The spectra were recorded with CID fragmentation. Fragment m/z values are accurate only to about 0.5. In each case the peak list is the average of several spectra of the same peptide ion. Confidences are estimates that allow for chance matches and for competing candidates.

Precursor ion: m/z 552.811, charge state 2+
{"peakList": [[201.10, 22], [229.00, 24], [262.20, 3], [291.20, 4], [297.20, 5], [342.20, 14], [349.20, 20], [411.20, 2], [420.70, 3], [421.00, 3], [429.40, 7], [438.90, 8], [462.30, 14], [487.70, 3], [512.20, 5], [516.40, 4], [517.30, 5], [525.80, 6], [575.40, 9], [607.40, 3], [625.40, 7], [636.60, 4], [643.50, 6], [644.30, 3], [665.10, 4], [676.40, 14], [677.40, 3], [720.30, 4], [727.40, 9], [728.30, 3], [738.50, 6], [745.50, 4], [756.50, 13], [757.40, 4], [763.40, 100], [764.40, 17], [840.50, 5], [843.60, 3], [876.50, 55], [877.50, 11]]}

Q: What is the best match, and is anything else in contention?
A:
1. DLISTILSDK, probability 99%

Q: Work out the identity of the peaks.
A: a2+ 201.10; b2+ 229.00; y2+ 262.20; b3+ 342.20; y3+ 349.20; b4-H2O+ 411.20; b4+ 429.40; y8++ 438.90; y4+ 462.30; b5-H2O+ 512.20; y5+ 575.40; b6-H2O+ 625.40; b6+ 643.50; y6+ 676.40; y6+ M+1 677.40; b7-H2O+ 738.50; y7-H2O+ 745.50; b7+ 756.50; b7+ M+1 757.40; y7+ 763.40; y7+ M+1 764.40; b8+ 843.60; y8+ 876.50; y8+ M+1 877.50

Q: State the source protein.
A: D-serine dehydratase (SPAC1039.06, Q9US35), residues 186 to 195.

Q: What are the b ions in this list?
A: b2, b3, b4, b6, b7 and b8.

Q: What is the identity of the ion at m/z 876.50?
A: The signal at m/z 876.50 is annotated y8+: the last 8 residues (ISTILSDK), charge 1+.